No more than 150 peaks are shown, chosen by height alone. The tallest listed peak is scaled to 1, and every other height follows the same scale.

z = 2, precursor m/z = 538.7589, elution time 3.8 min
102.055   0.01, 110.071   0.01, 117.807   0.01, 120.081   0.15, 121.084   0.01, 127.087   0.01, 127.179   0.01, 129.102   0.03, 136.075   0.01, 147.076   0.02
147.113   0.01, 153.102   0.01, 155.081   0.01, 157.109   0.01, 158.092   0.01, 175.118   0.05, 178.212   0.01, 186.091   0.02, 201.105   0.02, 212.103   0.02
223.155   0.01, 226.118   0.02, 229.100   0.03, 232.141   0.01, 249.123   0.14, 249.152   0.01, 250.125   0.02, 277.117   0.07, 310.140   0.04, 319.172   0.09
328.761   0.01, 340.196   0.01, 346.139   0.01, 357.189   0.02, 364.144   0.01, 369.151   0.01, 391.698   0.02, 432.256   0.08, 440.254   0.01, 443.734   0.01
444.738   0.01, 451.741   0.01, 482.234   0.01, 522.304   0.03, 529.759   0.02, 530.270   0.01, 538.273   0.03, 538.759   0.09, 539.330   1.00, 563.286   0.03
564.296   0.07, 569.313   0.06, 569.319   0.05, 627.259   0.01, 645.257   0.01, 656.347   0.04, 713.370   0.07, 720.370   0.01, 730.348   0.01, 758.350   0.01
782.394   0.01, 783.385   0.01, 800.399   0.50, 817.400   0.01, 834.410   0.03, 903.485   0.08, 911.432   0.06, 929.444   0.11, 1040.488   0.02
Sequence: FESGSHISGR
Confidence: 0.99
Modified residues: none | Monoisotopic mass: 1075.5047 Da | Mass error: -1.3 ppm | Intensity explained: 50% | Cleavages seen: 9 of 9 | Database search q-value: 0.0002
Matched peaks:
m/z 102.055: Imm-E
m/z 110.071: Imm-H
m/z 120.081: Imm-F
m/z 121.084: Imm-F iso1
m/z 157.109: y1-H2O+
m/z 158.092: y1-NH3+
m/z 175.118: y1+
m/z 232.141: y2+
m/z 249.123: a2+
m/z 250.125: a2+ iso1
m/z 277.117: b2+
m/z 319.172: y3+
m/z 346.139: b3-H2O+
m/z 357.189: y7++
m/z 364.144: b3+
m/z 369.151: SGSH internal
m/z 391.698: y8-H2O++
m/z 432.256: y4+
m/z 529.759: precursor-H2O++
m/z 538.759: precursor++
m/z 569.313: y5+
m/z 627.259: b6-H2O+
m/z 645.257: b6+
m/z 656.347: y6+
m/z 713.370: y7+
m/z 730.348: a7+
m/z 758.350: b7+
m/z 782.394: y8-H2O+
m/z 783.385: y8-NH3+
m/z 800.399: y8+
m/z 911.432: y9-H2O+
m/z 929.444: y9+

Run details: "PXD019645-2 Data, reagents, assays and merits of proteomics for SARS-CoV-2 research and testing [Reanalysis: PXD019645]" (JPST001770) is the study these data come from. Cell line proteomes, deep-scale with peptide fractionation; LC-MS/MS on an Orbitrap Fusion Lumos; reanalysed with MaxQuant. Proteolytic enzyme: trypsin. Instrument = Orbitrap Fusion Lumos.